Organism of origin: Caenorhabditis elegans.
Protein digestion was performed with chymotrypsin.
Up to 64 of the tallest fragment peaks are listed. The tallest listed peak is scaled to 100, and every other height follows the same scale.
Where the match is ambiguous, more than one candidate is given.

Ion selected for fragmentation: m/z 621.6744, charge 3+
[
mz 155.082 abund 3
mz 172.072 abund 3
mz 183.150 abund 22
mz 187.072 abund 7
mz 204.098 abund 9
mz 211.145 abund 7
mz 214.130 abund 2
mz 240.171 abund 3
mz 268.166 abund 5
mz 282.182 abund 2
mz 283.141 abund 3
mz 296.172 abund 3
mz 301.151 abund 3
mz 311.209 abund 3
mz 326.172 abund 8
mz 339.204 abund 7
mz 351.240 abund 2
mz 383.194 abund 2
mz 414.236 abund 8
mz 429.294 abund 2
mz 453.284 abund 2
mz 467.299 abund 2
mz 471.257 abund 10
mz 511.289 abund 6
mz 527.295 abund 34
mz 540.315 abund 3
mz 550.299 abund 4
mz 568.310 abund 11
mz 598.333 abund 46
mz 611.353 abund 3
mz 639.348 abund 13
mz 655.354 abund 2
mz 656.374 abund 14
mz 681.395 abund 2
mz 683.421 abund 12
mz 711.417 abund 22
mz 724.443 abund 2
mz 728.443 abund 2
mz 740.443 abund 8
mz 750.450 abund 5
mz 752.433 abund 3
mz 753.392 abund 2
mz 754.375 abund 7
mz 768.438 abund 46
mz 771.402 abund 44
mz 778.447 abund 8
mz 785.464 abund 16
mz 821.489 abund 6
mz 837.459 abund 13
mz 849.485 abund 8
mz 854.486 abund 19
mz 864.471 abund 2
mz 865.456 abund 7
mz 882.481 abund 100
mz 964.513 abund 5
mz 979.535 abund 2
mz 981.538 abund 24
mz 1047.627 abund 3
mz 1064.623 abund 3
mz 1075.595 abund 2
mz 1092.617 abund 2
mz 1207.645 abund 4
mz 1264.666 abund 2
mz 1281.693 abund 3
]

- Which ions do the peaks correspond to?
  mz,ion
204.10,y2 +AN
414.24,y4 +PI
471.26,y5 +G
656.37,y7 +GK
771.40,y8 +D
981.54,y10 +PI
214.13,b2 +GR
527.30,b5 +VVD
598.33,b6 +A
711.42,b7 +L
768.44,b8 +G
882.48,b9 +N
979.54,b10 +P
1092.62,b11 +I
1207.65,b12 +D
1264.67,b13 +G
187.07,y2-NH3
639.35,y7-NH3
753.39,y8-H2O
754.38,y8-NH3
964.51,y10-NH3
296.17,b3-NH3
864.47,b9-H2O
865.46,b9-NH3
1075.60,b11-NH3
683.42,a7
740.44,a8
854.49,a9
1064.62,a11
155.08,GP internal
172.07,GN internal
183.15,PI-CO internal
211.15,PI internal
268.17,GPI internal
282.18,PIA internal
301.15,DGK internal
326.17,PID internal
339.20,GPIA internal
383.19,PIDG internal
511.29,PIDGK internal
568.31,PIDGKG internal

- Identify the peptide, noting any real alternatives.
  GRVVDALGNPIDGKGPIAN
Confidence: confident